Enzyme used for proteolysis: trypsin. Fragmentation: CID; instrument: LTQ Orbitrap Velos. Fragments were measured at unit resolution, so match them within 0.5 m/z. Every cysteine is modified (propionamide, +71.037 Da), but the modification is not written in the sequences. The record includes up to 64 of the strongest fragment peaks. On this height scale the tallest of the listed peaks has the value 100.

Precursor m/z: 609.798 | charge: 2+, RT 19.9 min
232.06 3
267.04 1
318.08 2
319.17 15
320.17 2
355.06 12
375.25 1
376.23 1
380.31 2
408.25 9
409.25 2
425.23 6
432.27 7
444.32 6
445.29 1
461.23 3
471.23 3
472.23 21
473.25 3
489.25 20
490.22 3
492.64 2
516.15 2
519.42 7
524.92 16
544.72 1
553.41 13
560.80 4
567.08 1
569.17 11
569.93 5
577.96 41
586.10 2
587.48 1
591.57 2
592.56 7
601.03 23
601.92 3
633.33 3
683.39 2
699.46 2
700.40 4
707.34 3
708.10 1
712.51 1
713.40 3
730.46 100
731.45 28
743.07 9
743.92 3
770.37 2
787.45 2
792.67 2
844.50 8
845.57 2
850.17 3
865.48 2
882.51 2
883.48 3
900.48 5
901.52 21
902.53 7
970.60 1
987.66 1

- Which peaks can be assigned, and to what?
  - y2 +GR, 232.06
- y3 +S, 319.17
- y4 +L, 432.27
- y5 +S, 519.42
- y6 +N, 633.33
- y7 +P, 730.46
- y8 +N, 844.50
- y9 +G, 901.52
- y10++ +M(ox), 524.92
- y11++ +G, 553.41
- b3 +LGM(ox), 318.08
- b5 +GN, 489.25
- b7 +PN, 700.40
- b8 +S, 787.45
- b9 +L, 900.48
- y7-NH3, 713.40
- b5-H2O, 471.23
- b5-NH3, 472.23
- b8-NH3, 770.37
- a5, 461.23
- p-H2O++, 601.03
- b5-NH3 isotope, 473.25
- b5 isotope, 490.22
- y7 isotope, 731.45
- y8 isotope, 845.57
- y9 isotope, 902.53

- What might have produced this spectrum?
  * LGM(ox)GNPNSLSGR | very strong, 99%

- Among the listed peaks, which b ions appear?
  b3, b5, b7, b8 and b9.

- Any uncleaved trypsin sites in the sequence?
  None.

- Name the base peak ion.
  m/z 730.46 corresponds to y7, i.e. the last 7 residues (PNSLSGR), charge 1+.